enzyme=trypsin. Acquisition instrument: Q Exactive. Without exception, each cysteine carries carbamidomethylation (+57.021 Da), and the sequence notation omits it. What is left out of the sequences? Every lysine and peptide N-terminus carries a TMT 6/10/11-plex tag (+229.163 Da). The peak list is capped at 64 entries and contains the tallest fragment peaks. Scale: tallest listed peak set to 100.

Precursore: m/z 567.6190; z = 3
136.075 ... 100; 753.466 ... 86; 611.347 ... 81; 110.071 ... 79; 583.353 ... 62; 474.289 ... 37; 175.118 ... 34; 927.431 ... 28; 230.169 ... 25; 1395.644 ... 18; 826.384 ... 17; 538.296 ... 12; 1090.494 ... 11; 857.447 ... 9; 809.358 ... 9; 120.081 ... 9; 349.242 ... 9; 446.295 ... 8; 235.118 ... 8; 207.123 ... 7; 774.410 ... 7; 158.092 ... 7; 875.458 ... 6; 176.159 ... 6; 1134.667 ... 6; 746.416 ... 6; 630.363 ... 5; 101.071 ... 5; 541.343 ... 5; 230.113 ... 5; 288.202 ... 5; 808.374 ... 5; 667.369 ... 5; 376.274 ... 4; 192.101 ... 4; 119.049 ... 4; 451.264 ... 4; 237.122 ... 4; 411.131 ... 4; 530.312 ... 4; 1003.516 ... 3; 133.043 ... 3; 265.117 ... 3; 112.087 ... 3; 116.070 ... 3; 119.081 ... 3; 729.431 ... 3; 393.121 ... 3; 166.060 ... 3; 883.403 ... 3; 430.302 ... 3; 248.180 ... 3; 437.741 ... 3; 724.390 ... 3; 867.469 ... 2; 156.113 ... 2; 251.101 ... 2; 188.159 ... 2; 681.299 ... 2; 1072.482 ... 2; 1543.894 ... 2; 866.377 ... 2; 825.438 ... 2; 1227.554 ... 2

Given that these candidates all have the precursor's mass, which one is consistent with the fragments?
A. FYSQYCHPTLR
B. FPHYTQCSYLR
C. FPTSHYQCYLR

Option B, FPHYTQCSYLR. b and y ions with a match: 2 for A, 13 for B and 5 for C.

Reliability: 0.99
Fragment matches: 101.07 [immonium Q]; 110.07 [immonium H]; 112.09 [immonium R-NH3]; 120.08 [immonium F]; 133.04 [immonium C(cam)]; 136.08 [immonium Y]; 158.09 [y1-NH3]; 175.12 [y1]; 207.12 [int PH-CO]; 230.11 [int TQ]; 230.17 [intact tag]; 235.12 [int PH]; 237.12 [int YT-CO]; 251.10 [int SY]; 265.12 [int YT]; 288.20 [y2]; 349.24 [a1]; 393.12 [int CSY-H2O]; 411.13 [int CSY]; 446.30 [a2]; 451.26 [y3]; 474.29 [b2]; 538.30 [y4]; 583.35 [a3]; 611.35 [b3]; 681.30 [y5-NH3]; 746.42 [a4]; 774.41 [b4]; 808.37 [y6-H2O]; 809.36 [y6-NH3]; 826.38 [y6]; 857.45 [b5-H2O]; 875.46 [b5]; 927.43 [y7]; 1003.52 [b6]; 1072.48 [y8-H2O]; 1090.49 [y8]; 1227.55 [y9]